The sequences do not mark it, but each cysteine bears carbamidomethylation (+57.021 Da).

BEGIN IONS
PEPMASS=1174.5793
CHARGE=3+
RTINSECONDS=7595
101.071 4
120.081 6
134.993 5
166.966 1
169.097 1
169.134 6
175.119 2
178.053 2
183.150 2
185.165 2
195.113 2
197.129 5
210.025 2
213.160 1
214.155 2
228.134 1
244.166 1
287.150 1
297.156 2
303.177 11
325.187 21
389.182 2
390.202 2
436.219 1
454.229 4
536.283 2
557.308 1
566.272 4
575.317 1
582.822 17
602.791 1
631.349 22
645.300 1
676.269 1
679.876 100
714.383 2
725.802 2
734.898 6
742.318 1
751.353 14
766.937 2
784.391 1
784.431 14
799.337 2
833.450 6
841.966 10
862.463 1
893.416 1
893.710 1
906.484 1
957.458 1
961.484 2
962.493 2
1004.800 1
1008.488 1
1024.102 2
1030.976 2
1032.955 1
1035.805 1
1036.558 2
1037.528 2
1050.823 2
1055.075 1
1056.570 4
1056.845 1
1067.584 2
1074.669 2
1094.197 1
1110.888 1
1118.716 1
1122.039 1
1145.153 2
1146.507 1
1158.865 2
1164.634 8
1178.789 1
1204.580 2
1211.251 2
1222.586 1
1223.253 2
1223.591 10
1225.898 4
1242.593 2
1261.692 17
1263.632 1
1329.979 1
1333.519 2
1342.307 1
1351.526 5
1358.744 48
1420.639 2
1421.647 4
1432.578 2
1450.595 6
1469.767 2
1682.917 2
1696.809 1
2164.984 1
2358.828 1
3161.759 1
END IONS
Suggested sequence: FQNSSVEDDDDVVFIEPVQPPPPSVPVVADQR
Est. probability: 0.90
Other candidates: nothing close
Modified residues: none
Molecular formula: C156H237N39O54
Mass error: +4.6 ppm
Explained intensity: 71%
Bonds covered: 11 of 31
Organism: Homo sapiens
Neutral mass: 3520.716 Da
Fragment annotation: y1 at 175.119 | y2 at 303.177 | y7 at 784.431 | y10 at 1067.584 | y11 at 1164.634 | y11^2+ at 582.822 | y12 at 1261.692 | y12^2+ at 631.349 | y13 at 1358.744 | y13^2+ at 679.876 | y16 at 1682.917 | y16^2+ at 841.966 | y17^2+ at 906.484 | y19^2+ at 1036.558 | b12 at 1351.526 | b13 at 1450.595 | y14-NH3 at 1469.767 | y14-H2O^2+ at 734.898 | y16-NH3^2+ at 833.450 | b6-H2O at 645.300 | b12-H2O at 1333.519 | b13-H2O at 1432.578 | internal PV-CO at 169.134 | internal PP at 195.113 | internal PV at 197.129 | internal VQ at 228.134 | internal PVQ at 325.187 | internal FIE at 390.202 | internal EPVQ at 454.229 | internal PPPPSV at 575.317 | Imm-Q at 101.071 | Imm-F at 120.081

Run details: Derived from Homo sapiens. Conditions of this sample: strain: U2OS; material: cells; method: Q Exactive HF. The digestion used trypsin. The method of fragmentation was HCD.